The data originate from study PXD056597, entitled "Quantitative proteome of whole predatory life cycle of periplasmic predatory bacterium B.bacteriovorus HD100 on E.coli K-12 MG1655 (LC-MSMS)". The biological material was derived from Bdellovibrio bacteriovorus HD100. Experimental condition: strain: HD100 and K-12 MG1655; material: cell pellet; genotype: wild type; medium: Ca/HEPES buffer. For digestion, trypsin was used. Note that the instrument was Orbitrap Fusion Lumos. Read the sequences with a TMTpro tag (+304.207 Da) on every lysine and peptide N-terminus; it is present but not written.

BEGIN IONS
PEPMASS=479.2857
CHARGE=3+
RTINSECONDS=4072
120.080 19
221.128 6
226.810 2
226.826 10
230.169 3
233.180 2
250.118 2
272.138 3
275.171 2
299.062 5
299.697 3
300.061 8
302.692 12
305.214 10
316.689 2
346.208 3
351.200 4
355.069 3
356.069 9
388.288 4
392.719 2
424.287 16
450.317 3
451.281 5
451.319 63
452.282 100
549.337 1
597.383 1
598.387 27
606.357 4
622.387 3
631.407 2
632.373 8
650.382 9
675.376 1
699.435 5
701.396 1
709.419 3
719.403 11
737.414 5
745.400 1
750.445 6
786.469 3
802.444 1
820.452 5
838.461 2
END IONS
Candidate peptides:
* FPTSTFK (99%)
Calculated mass: 1434.8368 Da
Mass error: -1.1 ppm
Backbone bonds with an ion: 6 of 6
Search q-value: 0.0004
Measured neutral mass: 1434.835 Da
Stretches of unproven order: none
Interpreted peaks:
452.282 b1
451.319 y1
598.387 y2
120.080 imm. F
424.287 a1
719.403 b4-H2O
305.214 whole tag
650.382 b3
632.373 b3-H2O
699.435 y3
820.452 b5-H2O
737.414 b4
786.469 y4
709.419 a4
299.697 y2++
622.387 a3
838.461 b5
549.337 b2